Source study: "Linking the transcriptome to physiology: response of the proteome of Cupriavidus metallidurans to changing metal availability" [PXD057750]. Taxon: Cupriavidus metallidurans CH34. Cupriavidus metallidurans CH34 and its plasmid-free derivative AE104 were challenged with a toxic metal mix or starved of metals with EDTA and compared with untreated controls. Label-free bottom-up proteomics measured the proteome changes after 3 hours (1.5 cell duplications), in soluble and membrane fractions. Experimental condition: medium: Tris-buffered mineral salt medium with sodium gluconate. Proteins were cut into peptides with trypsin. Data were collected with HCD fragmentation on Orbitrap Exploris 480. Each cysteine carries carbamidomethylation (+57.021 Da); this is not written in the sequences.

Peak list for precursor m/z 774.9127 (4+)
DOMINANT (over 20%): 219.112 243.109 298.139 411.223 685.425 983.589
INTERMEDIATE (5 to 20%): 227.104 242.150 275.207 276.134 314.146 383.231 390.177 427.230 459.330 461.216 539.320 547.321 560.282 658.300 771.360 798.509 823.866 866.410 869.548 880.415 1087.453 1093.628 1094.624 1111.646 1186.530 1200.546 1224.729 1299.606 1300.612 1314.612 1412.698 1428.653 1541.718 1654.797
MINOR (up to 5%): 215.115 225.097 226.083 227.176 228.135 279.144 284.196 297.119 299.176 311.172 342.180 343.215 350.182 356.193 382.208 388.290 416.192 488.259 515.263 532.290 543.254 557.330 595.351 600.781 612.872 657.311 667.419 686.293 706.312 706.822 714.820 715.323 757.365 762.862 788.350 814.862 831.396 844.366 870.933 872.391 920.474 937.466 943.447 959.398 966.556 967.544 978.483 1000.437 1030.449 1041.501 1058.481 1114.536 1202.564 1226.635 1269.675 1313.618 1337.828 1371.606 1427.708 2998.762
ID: AFGGQVSTFGGHAWDAGLLLQNAIPEALKK
Match confidence: very strong
Other contenders: none found
Bonds covered: 15 of 29
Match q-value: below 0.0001
Protein: ABC-type transporter, periplasmic component (Rmet_3513, Q1LHJ1)
Protein's organism: Cupriavidus metallidurans
Measured neutral mass: 3095.622 Da
Residues whose order the peaks leave open: A1-F2, G4-Q5, S7-G17, P25-E26
Peaks accounted for: QN-CO internal at 215.115; b2 at 219.112; PE internal at 227.104; LL internal at 227.176; QV internal at 228.135; LQ internal at 242.150; QN internal at 243.109; y2 at 275.207; b3 at 276.134; GLL internal at 284.196; PEA internal at 298.139; QNA internal at 314.146; GGQV internal at 342.180; y6++ at 343.215; LQN internal at 356.193; y3 at 388.290; FGGQ internal at 390.177; AIPE internal at 411.223; LQNA internal at 427.230; y4 at 459.330; b5 at 461.216; a6 at 532.290; PEALK internal at 539.320; b6-NH3 at 543.254; y10-H2O++ at 547.321; b6 at 560.282; b13-NH3++ at 600.781; y11++ at 612.872; y6-H2O at 667.419; y6 at 685.425; y7 at 798.509; b17-H2O++ at 814.862; b17++ at 823.866; y8 at 869.548; b18++ at 880.415; y9-NH3 at 966.556; y18-NH3++ at 967.544; y9 at 983.589; y10-H2O at 1093.628; y10-NH3 at 1094.624; y10 at 1111.646; b22++ at 1114.536; b13-NH3 at 1200.546; y11 at 1224.729; y12 at 1337.828